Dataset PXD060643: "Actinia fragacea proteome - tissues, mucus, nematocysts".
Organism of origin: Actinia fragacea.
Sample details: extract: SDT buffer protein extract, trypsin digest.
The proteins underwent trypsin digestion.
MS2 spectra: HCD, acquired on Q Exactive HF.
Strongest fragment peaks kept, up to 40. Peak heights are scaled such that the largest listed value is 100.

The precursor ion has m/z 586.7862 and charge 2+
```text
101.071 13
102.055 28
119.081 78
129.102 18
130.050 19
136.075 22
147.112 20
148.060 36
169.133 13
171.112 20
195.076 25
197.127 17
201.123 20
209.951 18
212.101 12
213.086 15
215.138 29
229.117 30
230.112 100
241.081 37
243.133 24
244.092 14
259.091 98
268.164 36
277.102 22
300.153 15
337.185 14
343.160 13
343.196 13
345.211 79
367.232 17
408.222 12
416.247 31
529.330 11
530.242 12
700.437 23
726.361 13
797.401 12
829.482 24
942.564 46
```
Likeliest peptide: IEESAPVAVEE
Assignment confidence: almost certain, 99%
Calculated mass: 1171.5608 Da
Precursor mass error: -2.6 ppm
Intensity explained: 33%
Bonds covered: 6 of 10
Protein match: Na(+)/H(+) exchange regulatory cofactor NHE-RF1-like (LOC116300885, A0A6P8IG82)
Residues: 140-150
Order not fixed by the main ion series: I1-E2, E3-A5, P6-V7
Fragment matches:
```text
101.071 13 (?)
102.055 28 (immonium E)
119.081 78 (?)
129.102 18 (?)
130.050 19 (y1-H2O)
136.075 22 (?)
147.112 20 (?)
148.060 36 (y1)
169.133 13 (?)
171.112 20 (?)
195.076 25 (?)
197.127 17 (?)
201.123 20 (?)
209.951 18 (?)
212.101 12 (?)
213.086 15 (?)
215.138 29 (a2)
229.117 30 (?)
230.112 100 (?)
241.081 37 (?)
243.133 24 (b2)
244.092 14 (?)
259.091 98 (y2-H2O)
268.164 36 (internal APV)
277.102 22 (y2)
300.153 15 (internal AVE)
337.185 14 (?)
343.160 13 (?)
343.196 13 (?)
345.211 79 (?)
367.232 17 (internal PVAV)
408.222 12 (?)
416.247 31 (?)
529.330 11 (?)
530.242 12 (b5)
700.437 23 (?)
726.361 13 (b7)
797.401 12 (b8)
829.482 24 (?)
942.564 46 (?)
```